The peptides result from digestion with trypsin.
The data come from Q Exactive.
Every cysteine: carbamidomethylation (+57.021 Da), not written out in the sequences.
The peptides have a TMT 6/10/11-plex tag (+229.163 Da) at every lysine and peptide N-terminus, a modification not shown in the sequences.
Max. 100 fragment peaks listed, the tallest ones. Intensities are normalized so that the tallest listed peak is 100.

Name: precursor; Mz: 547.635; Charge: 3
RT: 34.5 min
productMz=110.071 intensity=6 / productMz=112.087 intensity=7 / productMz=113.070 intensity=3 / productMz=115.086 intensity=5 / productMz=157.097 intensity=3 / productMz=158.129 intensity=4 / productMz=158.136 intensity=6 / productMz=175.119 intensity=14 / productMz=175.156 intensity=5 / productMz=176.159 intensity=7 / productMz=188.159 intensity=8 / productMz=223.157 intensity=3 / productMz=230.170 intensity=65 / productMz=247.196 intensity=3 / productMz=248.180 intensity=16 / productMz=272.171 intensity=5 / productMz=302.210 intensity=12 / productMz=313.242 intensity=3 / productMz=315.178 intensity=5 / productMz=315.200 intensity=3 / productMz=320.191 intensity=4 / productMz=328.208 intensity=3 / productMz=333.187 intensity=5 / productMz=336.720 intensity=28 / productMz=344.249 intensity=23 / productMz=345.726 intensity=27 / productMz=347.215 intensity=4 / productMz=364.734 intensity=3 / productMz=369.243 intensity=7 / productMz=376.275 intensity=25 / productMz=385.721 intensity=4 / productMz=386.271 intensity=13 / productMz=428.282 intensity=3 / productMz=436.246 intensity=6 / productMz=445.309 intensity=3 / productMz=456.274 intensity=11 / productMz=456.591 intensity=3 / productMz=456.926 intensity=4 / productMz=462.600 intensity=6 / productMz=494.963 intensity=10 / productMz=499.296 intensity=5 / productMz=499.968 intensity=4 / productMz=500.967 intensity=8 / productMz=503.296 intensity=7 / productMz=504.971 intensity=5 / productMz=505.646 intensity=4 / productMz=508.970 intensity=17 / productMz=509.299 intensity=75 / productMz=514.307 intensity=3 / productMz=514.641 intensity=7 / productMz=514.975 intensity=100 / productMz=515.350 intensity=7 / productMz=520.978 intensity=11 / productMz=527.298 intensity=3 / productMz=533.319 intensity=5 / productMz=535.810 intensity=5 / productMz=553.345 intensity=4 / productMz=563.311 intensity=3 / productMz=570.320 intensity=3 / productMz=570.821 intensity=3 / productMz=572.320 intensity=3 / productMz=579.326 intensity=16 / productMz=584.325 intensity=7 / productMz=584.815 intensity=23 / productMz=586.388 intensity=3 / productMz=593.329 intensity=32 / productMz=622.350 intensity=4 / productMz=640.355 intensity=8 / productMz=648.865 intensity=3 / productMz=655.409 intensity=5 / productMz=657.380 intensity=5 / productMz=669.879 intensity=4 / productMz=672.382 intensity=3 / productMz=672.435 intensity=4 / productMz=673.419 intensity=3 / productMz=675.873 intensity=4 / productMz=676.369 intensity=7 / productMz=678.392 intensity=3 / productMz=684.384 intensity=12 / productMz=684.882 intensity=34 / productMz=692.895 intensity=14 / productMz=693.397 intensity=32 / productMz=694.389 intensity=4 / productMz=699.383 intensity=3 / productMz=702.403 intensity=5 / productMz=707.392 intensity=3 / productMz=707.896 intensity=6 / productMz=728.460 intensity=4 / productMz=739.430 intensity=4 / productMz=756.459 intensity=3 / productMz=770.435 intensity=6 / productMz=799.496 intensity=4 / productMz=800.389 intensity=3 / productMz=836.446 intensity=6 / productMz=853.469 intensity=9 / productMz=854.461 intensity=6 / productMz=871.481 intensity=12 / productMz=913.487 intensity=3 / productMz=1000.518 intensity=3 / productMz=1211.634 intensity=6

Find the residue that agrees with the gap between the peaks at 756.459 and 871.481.
Gap: 115.022 | Match: aspartate (D) | Residue mass: 115.027

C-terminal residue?
It is lysine (K).

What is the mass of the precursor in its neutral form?
1639.883 Da, calculated as (m/z − 1.00728) × 3.

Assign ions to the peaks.
y1 +K = 376.275; y3++ +AR = 302.210; b1 +R = 386.271; b4 +SPS = 657.380; b5 +V = 756.459; b6 +D = 871.481; b6++ = 436.246; y2-NH3 = 515.350; y3-NH3 = 586.388; y4-H3PO4 = 672.435; y4-H3PO4++ = 336.720; y8-H3PO4++ = 535.810; y9-H3PO4++ = 579.326; b2-NH3 = 456.274; b4-NH3 = 640.355; b4-H2O++ = 320.191; b5-NH3 = 739.430; b6-H2O = 853.469; b6-NH3 = 854.461; b9-H3PO4++ = 584.325; a2 = 445.309; a5 = 728.460; precursor-H3PO4+++ = 514.975; R-NH3 immonium = 112.087; cleaved tag = 230.170

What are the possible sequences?
RSPSVDS(+79.97)ARK
Reliability: confident
Next best: -

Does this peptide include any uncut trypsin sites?
Yes: after R1 and R9 (2 in all).

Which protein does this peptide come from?
Splicing regulator ARVCF (ARVCF, O00192), residues 342 to 351.

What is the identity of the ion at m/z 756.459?
The ion b5 gives the peak at m/z 756.459; it corresponds to the first 5 residues (RSPSV), charge 1+.

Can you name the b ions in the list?
b1, b4, b5 and b6.